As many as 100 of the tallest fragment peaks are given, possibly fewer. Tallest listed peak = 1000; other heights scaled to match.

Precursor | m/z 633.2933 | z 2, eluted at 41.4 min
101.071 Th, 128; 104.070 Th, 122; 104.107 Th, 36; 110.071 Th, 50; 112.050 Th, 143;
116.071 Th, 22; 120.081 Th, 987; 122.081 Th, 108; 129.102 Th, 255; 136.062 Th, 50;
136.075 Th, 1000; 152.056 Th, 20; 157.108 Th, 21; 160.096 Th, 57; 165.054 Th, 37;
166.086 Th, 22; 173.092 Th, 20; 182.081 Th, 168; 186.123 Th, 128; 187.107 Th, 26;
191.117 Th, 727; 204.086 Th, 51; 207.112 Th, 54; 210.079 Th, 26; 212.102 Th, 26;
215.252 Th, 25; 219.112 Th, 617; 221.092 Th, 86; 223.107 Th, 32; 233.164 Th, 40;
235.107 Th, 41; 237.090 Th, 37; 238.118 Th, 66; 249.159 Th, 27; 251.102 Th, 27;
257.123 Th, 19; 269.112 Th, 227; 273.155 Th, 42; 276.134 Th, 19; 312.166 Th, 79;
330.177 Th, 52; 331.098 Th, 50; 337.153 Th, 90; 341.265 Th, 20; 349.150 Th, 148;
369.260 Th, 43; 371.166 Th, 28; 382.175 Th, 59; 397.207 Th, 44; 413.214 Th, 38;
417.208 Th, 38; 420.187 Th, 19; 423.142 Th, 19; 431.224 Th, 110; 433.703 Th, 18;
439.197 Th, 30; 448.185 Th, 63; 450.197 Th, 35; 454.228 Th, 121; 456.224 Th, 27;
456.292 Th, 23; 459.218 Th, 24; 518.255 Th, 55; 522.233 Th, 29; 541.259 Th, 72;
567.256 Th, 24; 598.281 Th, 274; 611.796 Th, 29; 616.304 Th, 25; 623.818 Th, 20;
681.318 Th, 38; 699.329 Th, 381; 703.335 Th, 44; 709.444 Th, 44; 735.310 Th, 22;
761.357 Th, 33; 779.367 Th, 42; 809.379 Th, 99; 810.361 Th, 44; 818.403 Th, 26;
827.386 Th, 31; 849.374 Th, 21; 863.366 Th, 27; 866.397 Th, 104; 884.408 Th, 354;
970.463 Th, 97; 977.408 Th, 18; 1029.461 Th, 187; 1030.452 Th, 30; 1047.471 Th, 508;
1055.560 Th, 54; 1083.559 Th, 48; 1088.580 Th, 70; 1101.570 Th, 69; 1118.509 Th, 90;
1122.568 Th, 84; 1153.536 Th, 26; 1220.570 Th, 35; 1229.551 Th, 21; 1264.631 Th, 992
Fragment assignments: 136.075 = Y immonium; 120.081 = F immonium; 191.117 = a2; 219.112 = b2; 1047.471 = y10; 699.329 = y7; 884.408 = y9; 598.281 = y6; 269.112 = y2; 1029.461 = y10-H2O; 182.081 = y1; 349.150 = internal YGQ; 101.071 = Q immonium; 186.123 = internal GK; 454.228 = y4; 866.397 = y9-H2O; 809.379 = y8-H2O; 1118.509 = y11; 221.092 = internal YG; 541.259 = y5; 382.175 = b3; 207.112 = internal AY-CO; 330.177 = internal GSGK; 810.361 = y8-NH3; 397.207 = y3; 273.155 = internal SGK; 235.107 = internal AY; 681.318 = y7-H2O; 450.197 = internal YGQT; 827.386 = y8; 1030.452 = y10-NH3; 439.197 = b4; 251.102 = y2-H2O; 567.256 = b5; 420.187 = internal AYGQ; 433.703 = y9-H2O(2+)
Likeliest peptide: FAYGQTGSGKSY
Certainty: 0.99
Other contenders: -
PTMs: none | Molecular formula: C57H80N14O19 | Calculated monoisotopic mass: 1264.5724 Da | Explained intensity: 64% | Bonds covered: 11 of 11 | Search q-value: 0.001 | Residues the ladder does not order: none

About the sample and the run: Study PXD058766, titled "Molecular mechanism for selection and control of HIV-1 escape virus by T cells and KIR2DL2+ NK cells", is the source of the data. Species in the dataset: Homo sapiens and Human immunodeficiency virus 1. HLA class I-peptide complexes immunoprecipitated with W6/32 from infected cells, acid-eluted, RP-HPLC pre-fractionated into odd/even pools; nanoLC C18 60 min gradient, Q Exactive HF-X DDA, HCD. Take into account that no protease digestion was applied to these peptides.